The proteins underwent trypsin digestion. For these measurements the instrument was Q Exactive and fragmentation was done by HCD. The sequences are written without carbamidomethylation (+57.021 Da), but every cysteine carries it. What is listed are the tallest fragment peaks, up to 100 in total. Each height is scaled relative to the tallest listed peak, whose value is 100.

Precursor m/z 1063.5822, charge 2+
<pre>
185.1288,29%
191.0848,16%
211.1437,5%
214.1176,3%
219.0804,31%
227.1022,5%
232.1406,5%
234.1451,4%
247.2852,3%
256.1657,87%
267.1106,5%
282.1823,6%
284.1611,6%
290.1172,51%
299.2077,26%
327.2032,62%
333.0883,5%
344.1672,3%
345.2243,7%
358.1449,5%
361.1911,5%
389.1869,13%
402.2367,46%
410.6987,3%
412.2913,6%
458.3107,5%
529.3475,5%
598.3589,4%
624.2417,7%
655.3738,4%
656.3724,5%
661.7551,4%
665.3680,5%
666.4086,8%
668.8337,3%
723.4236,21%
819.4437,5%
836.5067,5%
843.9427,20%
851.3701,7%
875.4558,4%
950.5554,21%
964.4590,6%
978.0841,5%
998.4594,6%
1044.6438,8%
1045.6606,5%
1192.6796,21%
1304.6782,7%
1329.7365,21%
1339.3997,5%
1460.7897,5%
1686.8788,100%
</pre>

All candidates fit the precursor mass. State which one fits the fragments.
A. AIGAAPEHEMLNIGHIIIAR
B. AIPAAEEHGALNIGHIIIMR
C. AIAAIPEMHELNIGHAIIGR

The answer is AIAAIPEMHELNIGHAIIGR, option C. Counting the matched b and y ions gives 1 for A, 2 for B and 17 for C.

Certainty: high, 99%
What each peak is:
  1686.8788 y15
  256.1657 b3
  327.2032 b4
  185.1288 b2
  299.2077 a4
  723.4236 y7
  950.5554 y9
  1329.7365 y12
  1192.6796 y11
  843.9427 y15++
  666.4086 y6
  624.2417 int(PEMHE)
  345.2243 y3
  282.1823 int(AIP)
  211.1437 int(IP)
  1460.7897 y13
  458.3107 y4
  358.1449 int(PEM)
  227.1022 int(PE)
  267.1106 int(HE)
  665.3680 y12++
  232.1406 y2
  836.5067 y8
  656.3724 y12-H2O++
  529.3475 y5